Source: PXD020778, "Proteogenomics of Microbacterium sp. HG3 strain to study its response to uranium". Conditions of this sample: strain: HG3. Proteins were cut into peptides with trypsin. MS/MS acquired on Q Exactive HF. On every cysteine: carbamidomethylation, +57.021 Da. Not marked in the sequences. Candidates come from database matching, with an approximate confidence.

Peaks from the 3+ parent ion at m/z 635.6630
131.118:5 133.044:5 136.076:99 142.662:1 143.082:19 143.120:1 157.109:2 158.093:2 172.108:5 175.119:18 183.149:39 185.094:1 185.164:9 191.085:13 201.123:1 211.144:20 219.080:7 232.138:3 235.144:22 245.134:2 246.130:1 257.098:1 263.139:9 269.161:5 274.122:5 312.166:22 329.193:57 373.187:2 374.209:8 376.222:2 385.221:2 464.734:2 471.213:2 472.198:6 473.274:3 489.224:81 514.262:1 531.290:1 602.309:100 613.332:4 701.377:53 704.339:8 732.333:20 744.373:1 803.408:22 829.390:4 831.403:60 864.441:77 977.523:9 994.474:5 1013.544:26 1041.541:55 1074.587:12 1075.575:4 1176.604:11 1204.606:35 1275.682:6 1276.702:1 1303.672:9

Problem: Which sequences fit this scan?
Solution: SMLDREVPIYVLCPGR
Confidence in the match: 99%

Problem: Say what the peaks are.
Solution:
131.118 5 ?
133.044 5 imm(C(cam))
136.076 99 imm(Y)
142.662 1 ?
143.082 19 ?
143.120 1 ?
157.109 2 y1-H2O
158.093 2 y1-NH3
172.108 5 ?
175.119 18 y1
183.149 39 internal PI-CO
185.094 1 ?
185.164 9 ?
191.085 13 a2
201.123 1 ?
211.144 20 internal PI
219.080 7 b2
232.138 3 y2
235.144 22 internal YV-CO
245.134 2 internal ML
246.130 1 internal LC-CO
257.098 1 ?
263.139 9 internal YV
269.161 5 ?
274.122 5 internal LC
312.166 22 y3-NH3
329.193 57 y3
373.187 2 ?
374.209 8 internal PIY
376.222 2 internal IYV
385.221 2 internal LDR
464.734 2 b8++
471.213 2 y4-H2O
472.198 6 y4-NH3
473.274 3 internal VPIY
489.224 81 y4
514.262 1 internal LDRE
531.290 1 ?
602.309 100 y5
613.332 4 ?
701.377 53 y6
704.339 8 a6
732.333 20 b6
744.373 1 ?
803.408 22 a7
829.390 4 ?
831.403 60 b7
864.441 77 y7
977.523 9 y8
994.474 5 ?
1013.544 26 a9
1041.541 55 b9
1074.587 12 y9
1075.575 4 ?
1176.604 11 a10
1204.606 35 b10
1275.682 6 a11
1276.702 1 ?
1303.672 9 b11

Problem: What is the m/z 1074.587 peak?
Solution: m/z 1074.587 is labelled y9, which refers to the last 9 residues (PIYVLCPGR), charge 1+.

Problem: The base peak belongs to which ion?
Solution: The signal at m/z 602.309 is annotated y5: the last 5 residues (LCPGR), charge 1+.

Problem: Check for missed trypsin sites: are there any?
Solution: Cleavage was missed after R5, for a total of 1.